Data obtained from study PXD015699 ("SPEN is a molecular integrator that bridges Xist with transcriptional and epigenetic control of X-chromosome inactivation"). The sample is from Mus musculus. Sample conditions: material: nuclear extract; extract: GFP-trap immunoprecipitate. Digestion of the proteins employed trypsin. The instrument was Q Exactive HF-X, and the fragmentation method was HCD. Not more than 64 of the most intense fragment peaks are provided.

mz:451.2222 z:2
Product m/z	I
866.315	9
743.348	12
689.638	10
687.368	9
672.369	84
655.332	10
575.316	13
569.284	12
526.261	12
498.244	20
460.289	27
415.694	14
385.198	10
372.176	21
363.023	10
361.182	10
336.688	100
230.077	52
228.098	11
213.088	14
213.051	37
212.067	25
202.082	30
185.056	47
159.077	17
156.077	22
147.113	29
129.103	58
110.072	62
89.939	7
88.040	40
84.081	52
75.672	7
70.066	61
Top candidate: DNPDGKQK, probability 98%
Modified residues: none
Error: -0.3 ppm
Protein: Treacle protein (Tcof1, O08784)
Protein positions: 1083-1090
Protein's organism: Mus musculus
Neutral mass: 900.430 Da
Order not fixed by the main ion series: D1-N2, G5-Q7
Fragment annotation: {"y1": 147.113, "y4": 460.289, "y5": 575.316, "y6": 672.369, "y6(2+)": 336.688, "b2": 230.077, "y1-H2O": 129.103, "y7-NH3(2+)": 385.198, "b2-H2O": 212.067, "b2-NH3": 213.051, "a1": 88.040, "a2": 202.082, "int PD": 213.088, "int PDGKQ": 526.261, "Imm-P": 70.066, "Imm-K-NH3": 84.081}